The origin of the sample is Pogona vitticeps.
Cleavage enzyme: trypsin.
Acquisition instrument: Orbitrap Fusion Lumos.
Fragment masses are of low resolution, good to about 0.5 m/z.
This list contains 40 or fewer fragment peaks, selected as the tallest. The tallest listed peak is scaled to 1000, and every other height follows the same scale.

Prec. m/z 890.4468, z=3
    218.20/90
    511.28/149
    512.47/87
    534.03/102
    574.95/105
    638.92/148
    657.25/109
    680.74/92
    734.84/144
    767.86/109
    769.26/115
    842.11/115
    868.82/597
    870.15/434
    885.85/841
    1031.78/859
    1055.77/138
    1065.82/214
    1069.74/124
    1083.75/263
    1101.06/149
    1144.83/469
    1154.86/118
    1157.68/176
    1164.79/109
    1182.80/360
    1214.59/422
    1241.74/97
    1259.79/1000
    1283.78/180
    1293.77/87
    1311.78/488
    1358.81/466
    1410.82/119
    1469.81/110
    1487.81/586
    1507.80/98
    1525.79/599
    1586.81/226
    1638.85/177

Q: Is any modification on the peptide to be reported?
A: No.

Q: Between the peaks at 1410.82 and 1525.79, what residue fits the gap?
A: Taking the difference yields 114.97, in agreement with aspartate (D), residue mass 115.03.

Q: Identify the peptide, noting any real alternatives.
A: EILDSRGNPTVEVDLYTEKGMFR (near certain)

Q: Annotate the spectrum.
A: y10 (1259.79), y8 (1031.78), b8 (885.85), b14 (1525.79), y7 (868.82), y12 (1487.81), b12 (1311.78), y9 (1144.83), y11 (1358.81), y21²⁺ (1214.59), b11 (1182.80), b10 (1083.75), y13 (1586.81), b10-H2O (1065.82), b15 (1638.85), y20²⁺ (1157.68), a10 (1055.77), b13 (1410.82), y12-H2O (1469.81), b11-H2O (1164.79), b14-H2O (1507.80), y10-H2O (1241.74), b12-H2O (1293.77)